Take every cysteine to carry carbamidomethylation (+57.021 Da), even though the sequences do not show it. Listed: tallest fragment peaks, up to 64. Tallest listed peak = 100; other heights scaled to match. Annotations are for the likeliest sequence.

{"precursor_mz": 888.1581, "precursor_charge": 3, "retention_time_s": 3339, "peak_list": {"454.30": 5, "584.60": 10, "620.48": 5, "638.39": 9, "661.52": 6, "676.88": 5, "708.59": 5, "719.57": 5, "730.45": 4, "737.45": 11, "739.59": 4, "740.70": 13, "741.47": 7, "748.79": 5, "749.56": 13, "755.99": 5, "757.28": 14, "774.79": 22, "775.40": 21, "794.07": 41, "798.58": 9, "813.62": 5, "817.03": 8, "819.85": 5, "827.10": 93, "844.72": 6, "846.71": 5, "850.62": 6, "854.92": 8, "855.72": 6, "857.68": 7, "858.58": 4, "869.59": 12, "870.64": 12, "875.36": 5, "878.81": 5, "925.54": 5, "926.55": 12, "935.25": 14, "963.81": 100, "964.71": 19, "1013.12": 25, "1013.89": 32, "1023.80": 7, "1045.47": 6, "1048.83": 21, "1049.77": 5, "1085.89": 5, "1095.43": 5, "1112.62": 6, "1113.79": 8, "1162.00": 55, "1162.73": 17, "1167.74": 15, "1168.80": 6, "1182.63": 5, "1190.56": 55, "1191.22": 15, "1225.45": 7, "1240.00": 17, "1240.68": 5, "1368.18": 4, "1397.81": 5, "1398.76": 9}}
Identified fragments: 1167.74 is y11 | 584.60 is y11(2+) | 798.58 is y15(2+) | 854.92 is y16(2+) +I | 935.25 is y17(2+) +C | 963.81 is y18(2+) +G | 1013.12 is y19(2+) +V | 1048.83 is y20(2+) +A | 1162.00 is y22(2+) +PE | 774.79 is y22(3+) | 1190.56 is y23(2+) +G | 794.07 is y23(3+) | 1240.00 is y24(2+) +V | 827.10 is y24(3+) | 638.39 is b7 | 737.45 is b8 +V | 1182.63 is b12 | 1168.80 is y11 M+1
Hits:
1) IAVGPEAVGCIDIEAPVIDNLKAVAK | 0.99
Formula: C118H200N30O37S
Matched intensity: 58%
Species: Bacillus subtilis
Precursor neutral mass: 2661.452 Da

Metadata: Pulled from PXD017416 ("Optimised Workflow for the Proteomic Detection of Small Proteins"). Sample species: Bacillus subtilis subsp. subtilis str. 168. Recorded for this sample: strain: 168 trp+; material: cells (intracellular proteins); extract: Arg-C digest; method: LTQ Orbitrap Elite, CID. Tandem mass spectra were obtained by CID. Fragments were measured at unit resolution, so match them within 0.5 m/z.